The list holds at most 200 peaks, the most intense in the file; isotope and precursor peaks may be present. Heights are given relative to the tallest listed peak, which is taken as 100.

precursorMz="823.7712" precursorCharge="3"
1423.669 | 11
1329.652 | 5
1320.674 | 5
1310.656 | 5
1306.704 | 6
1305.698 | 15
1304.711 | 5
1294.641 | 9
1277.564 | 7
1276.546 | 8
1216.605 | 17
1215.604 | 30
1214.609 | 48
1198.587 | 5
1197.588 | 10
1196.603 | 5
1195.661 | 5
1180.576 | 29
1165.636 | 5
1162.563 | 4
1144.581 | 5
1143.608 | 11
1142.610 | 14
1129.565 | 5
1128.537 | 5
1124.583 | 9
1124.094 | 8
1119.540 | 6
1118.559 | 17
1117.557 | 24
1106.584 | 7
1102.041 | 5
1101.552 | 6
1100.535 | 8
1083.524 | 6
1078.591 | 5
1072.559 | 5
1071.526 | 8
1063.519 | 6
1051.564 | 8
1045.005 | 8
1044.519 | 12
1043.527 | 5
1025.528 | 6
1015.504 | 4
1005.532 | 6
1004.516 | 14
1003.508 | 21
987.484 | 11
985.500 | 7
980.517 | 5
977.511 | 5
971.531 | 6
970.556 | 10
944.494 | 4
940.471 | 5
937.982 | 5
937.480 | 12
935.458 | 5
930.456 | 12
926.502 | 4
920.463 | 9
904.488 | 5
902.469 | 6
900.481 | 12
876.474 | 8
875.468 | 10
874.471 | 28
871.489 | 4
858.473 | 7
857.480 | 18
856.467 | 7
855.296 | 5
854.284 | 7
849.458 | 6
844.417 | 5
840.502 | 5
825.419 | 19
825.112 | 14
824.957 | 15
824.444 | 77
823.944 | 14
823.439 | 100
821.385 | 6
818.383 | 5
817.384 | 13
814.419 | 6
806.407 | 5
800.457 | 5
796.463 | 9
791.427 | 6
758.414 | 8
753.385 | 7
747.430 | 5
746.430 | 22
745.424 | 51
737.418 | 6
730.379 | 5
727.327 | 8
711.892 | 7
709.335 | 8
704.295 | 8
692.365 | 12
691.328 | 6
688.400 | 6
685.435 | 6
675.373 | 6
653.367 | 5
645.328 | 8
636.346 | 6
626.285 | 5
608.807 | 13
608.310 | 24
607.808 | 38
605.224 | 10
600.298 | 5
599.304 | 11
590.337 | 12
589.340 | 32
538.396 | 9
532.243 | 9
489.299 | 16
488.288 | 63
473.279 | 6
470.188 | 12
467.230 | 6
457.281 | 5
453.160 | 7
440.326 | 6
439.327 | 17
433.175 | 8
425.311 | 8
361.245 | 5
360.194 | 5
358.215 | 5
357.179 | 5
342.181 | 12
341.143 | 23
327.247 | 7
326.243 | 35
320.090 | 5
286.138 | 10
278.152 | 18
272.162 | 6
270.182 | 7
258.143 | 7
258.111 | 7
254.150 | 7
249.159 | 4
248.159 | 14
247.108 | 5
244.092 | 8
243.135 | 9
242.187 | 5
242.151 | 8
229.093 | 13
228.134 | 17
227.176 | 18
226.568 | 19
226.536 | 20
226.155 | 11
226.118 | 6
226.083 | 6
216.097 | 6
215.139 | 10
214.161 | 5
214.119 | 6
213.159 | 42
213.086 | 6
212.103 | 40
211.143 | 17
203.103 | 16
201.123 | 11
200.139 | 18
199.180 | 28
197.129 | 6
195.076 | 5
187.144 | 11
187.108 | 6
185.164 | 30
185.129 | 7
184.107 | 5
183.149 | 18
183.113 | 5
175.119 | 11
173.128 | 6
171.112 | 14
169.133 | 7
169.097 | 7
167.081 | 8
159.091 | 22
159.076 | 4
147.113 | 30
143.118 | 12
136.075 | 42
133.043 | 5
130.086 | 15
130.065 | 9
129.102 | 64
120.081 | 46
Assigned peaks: y(1) +K = 147.113, y(2) +M = 278.152, y(4) +PL = 488.288, y(5) +T = 589.340, y(6) +V = 688.400, y(7) +G = 745.424, y(8) +E = 874.471, y(9) +E = 1003.508, y(10) +N = 1117.557, y(11) +P = 1214.609, y(11)++ = 607.808, b(2) +IV = 213.159, b(3) +L = 326.243, b(4) +L = 439.327, b(5) +V = 538.396, b(6) +M[Oxidation] = 685.435, b(7) +D = 800.457, b(8) +G = 857.480, b(9) +I = 970.556, b(11) +GD = 1142.610, y(1)-H2O = 129.102, y(1)-NH3 = 130.086, y(9)-H2O = 985.500, y(10)-NH3 = 1100.535, y(11)-H2O = 1196.603, y(11)-NH3 = 1197.588, y(12)-NH3 = 1310.656, y(20)-H2O++ = 1063.519, a(2) = 185.164, int GIG = 228.134, int GVT = 258.143, int DGI = 286.138, int M[Oxidation]DG = 320.090, int PNE = 341.143, int LVM[Oxidation] = 360.194, int VLLV = 425.311, int M[Oxidation]DGI = 433.175, int PNEE = 470.188, int LLVM[Oxidation] = 473.279, b(2) isotope = 214.161, b(3) isotope = 327.247, y(11)++ isotope = 608.310, y(11)++ 2nd isotope = 608.807, y(7) isotope = 746.430, y(7) 2nd isotope = 747.430, y(8) isotope = 875.468, y(8) 2nd isotope = 876.474, y(9) isotope = 1004.516, y(10) isotope = 1118.559, b(11) isotope = 1143.608, y(11)-NH3 isotope = 1198.587, y(11) isotope = 1215.604, y(11) 2nd isotope = 1216.605
Peptide call: IVLLVM[Oxidation]DGIGDLPNEEGVTPLMK
Certainty: 99%
Elemental formula: C109H185N25O35S2; Error: +0.5 ppm; Bond coverage: 19 of 22; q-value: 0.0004; Protein: Probable 2,3-bisphosphoglycerate-independent phosphoglycerate mutase (apgM, H9UC07); Species: Fervidobacterium pennivorans; Observed mass: 2468.292 Da; Residues whose order the peaks leave open: I1-V2, G10-D11, P20-L21

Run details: Species: Fervidobacterium pennivorans DSM 9078. Sample details: strain: DSM 9078; genome: CP003260. enzyme=trypsin. MS/MS acquired on Orbitrap Exploris 480.